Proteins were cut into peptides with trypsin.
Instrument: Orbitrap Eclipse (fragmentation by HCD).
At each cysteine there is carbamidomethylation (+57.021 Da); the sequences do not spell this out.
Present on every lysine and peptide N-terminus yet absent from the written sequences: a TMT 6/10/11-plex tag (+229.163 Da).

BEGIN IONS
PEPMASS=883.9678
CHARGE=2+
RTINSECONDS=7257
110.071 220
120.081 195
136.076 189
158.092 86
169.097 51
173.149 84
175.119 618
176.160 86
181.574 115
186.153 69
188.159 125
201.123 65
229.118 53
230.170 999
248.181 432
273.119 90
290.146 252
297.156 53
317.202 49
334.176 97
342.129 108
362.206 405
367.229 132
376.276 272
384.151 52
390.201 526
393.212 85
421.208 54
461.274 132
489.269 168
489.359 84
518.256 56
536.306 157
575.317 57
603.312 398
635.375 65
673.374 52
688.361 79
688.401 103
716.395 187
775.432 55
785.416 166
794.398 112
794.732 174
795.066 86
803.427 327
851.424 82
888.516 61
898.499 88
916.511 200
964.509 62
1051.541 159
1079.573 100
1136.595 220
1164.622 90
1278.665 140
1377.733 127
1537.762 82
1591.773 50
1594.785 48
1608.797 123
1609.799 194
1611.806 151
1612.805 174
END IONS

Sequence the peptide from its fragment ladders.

The neutral mass calculated from the precursor m/z 883.9678 and charge 2+ is 1765.921 Da.

y-ion series, C-terminus onward, starting at 19.018 (water plus a proton):
y1 175.119: +156.101 = R
y2 290.146: +115.027 = D
y4 518.256: +228.110 = perhaps D + L/I, or E + V, or M + P (order unknown)
y6 688.361: +170.105 = perhaps A + V, or G + L/I (order unknown)
y7 851.424: +163.063 = Y
y8 964.509: +113.085 = L/I
y9 1051.541: +87.032 = S
y10 1164.622: +113.081 = L/I
y11 1278.665: +114.043 = N
y12 1377.733: +99.068 = V
Last y -> MH+ (whole peptide): 389.20 = C(+57.02) with the terminal +229.16

b series, read from the N-terminus, starting from a proton (1.007):
b1 390.201: +389.194 = C(+57.02) with the terminal +229.16
b2 489.269: +99.068 = V
b3 603.312: +114.043 = N
b4 716.395: +113.083 = L/I
b5 803.427: +87.032 = S
b6 916.511: +113.084 = L/I
b7 1079.573: +163.062 = Y
b8 1136.595: +57.022 = G

b 1136.595 plus y 518.256 differs from the neutral mass plus two protons by 113.08 = L/I

The steps fix CVNLSLYGL{228.110}DR, where a mass stands for residues that they leave open. Any L could be I.

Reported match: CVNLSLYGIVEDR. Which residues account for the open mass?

The gap of 228.110 is VE, calculated 228.111.
Its calculated mass is 1765.924 Da, and the precursor gives 1765.921.

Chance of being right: 99%
Marked peaks:
mz,ion
136.076,imm Y
158.092,y1-NH3
175.119,y1
201.123,internal LS
229.118,internal VE
230.170,cleaved tag
273.119,y2-NH3
290.146,y2
334.176,internal LYG
362.206,a1
390.201,b1
421.208,internal SLYG
461.274,a2
489.269,b2
518.256,y4
575.317,a3
603.312,b3
688.361,y6
688.401,a4
716.395,b4
775.432,a5
785.416,b5-H2O
803.427,b5
851.424,y7
888.516,a6
898.499,b6-H2O
916.511,b6
964.509,y8
1051.541,y9
1079.573,b7
1136.595,b8
1164.622,y10
1278.665,y11
1377.733,y12